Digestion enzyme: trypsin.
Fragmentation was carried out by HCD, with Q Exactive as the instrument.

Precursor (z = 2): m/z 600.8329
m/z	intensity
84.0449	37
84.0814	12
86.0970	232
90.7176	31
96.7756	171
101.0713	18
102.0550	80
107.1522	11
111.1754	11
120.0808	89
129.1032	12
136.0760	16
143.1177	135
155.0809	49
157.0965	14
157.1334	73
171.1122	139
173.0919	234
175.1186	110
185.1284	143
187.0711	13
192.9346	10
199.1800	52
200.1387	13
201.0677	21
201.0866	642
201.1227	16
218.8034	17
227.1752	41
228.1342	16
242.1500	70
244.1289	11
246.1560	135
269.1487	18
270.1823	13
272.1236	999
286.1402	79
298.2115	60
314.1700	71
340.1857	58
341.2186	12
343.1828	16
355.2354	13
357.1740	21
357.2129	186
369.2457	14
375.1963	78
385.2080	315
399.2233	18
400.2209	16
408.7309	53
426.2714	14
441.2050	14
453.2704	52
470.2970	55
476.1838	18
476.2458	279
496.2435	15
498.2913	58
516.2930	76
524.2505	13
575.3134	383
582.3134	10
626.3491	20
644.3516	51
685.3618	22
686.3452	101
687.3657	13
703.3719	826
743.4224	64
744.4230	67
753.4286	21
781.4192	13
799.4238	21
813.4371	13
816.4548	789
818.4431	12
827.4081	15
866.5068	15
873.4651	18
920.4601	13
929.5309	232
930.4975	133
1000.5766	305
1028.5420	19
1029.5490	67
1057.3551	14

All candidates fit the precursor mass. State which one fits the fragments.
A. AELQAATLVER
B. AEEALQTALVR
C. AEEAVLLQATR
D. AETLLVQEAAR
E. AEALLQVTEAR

Best fit: E

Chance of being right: 0.99
Matched peaks:
b3	272.1236
y6	703.3719
y7	816.4548
b2	201.0866
y5	575.3134
b4	385.2080
y9	1000.5766
y4	476.2458
a2	173.0919
y8	929.5309
immonium L/I	86.0970
a4	357.2129
internal AL	185.1284
y2	246.1560
y1	175.1186
y6-NH3	686.3452
immonium E	102.0550
y3	375.1963
internal AL-CO	157.1334
internal EAL	314.1700
internal LQ	242.1500
internal ALL	298.2115
b5	498.2913
a5	470.2970
y7++	408.7309
internal LL-CO	199.1800
internal LL	227.1752
immonium E-H2O	84.0449
y6-H2O	685.3618
y7-NH3	799.4238
b6	626.3491
immonium Q	101.0713
y7-NH3++	400.2209
internal VT	201.1227
y6-H2O++	343.1828
internal QV	228.1342
internal ALLQ	426.2714
internal LLQ	355.2354
internal QV-CO	200.1387
internal LQV	341.2186
a3	244.1289